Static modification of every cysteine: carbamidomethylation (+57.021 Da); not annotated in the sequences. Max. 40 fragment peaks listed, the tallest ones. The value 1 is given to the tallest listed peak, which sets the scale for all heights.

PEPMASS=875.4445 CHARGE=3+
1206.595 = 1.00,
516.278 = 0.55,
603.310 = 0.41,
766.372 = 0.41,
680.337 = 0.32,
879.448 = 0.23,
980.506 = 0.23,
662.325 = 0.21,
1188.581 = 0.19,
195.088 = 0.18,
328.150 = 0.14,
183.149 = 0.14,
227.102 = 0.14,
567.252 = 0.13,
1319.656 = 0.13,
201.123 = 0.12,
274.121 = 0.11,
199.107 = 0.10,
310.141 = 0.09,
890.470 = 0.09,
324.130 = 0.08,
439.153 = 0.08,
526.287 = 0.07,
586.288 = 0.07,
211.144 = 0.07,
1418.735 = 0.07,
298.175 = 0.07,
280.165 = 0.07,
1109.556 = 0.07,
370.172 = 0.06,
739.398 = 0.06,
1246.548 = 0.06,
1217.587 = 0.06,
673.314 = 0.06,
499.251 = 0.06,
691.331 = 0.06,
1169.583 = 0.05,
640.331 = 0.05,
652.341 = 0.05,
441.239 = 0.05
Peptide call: GHEDKIPISIDNVPETIYSPSNAK 0.99
PTMs: none | Elemental formula: C115H182N30O40 | Backbone bonds with an ion: 13 of 23 | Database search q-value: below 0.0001 | Species: Schistosoma mansoni | Order not fixed by the main ion series: G1-H2, P7-I8, S9-N12, T16-I17, P20-K24
Labelled peaks:
183.149	IP-CO internal
195.088	b2
199.107	PE-CO internal
201.123	y2-NH3
211.144	IP internal
227.102	PE internal
280.165	PIS-H2O internal
298.175	PIS internal
310.141	PET-H2O internal
324.130	b3
328.150	PET internal
370.172	PSNA internal
439.153	b4
499.251	y5-NH3
516.278	y5
526.287	PISID internal
567.252	b5
586.288	y6-NH3
603.310	y6
640.331	PISIDN internal
652.341	a6
662.325	b6-H2O
680.337	b6
691.331	PETIYS internal
766.372	y7
890.470	b8
980.506	y9
1109.556	y10
1188.581	b11-NH3
1206.595	y11
1319.656	b12
1418.735	b13

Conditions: The sample analysed here came from Schistosoma mansoni. The sample: material: male posterior third (back end); time: adult, 45 days after mouse infection; sex: male. Digest: trypsin.